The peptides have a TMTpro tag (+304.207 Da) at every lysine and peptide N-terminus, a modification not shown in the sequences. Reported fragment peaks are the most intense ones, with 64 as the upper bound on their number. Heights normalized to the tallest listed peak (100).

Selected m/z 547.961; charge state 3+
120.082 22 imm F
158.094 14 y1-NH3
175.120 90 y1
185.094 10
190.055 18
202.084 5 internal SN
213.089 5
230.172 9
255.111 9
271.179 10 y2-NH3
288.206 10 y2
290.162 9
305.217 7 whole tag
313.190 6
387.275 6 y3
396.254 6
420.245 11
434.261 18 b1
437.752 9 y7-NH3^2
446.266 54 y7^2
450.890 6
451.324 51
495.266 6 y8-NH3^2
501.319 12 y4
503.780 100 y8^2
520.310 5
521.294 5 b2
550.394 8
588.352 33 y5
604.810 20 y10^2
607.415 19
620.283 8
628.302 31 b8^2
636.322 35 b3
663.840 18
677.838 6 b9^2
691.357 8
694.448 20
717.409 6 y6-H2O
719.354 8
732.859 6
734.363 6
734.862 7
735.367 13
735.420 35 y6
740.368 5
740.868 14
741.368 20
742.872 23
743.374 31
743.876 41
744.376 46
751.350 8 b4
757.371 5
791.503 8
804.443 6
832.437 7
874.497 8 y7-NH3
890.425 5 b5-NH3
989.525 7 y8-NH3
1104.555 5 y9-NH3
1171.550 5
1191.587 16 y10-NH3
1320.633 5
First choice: ESDDRFSNVIR
How sure: confident, 99%
Lower-ranked matches: nothing close
Modifications: only the fixed ones
Chemical formula: C63[13C]7H113N19[15N]2O24
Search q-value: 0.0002
From protein: Protein furry homolog (Fry, E9Q8I9)
Protein positions: 1557-1567
Taxon: Mus musculus
Residues whose order the peaks leave open: none

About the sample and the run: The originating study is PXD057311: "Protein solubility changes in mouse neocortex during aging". The analysed material came from Mus musculus. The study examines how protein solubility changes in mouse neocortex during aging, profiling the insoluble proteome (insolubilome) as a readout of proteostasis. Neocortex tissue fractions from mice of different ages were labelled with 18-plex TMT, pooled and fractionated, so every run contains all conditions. Conditions of this sample: run type: fraction series; material: neocortex; fraction: basic pH fraction 42. Proteolytic enzyme: trypsin. Tandem mass spectra were obtained on Orbitrap Exploris 480 by means of HCD fragmentation.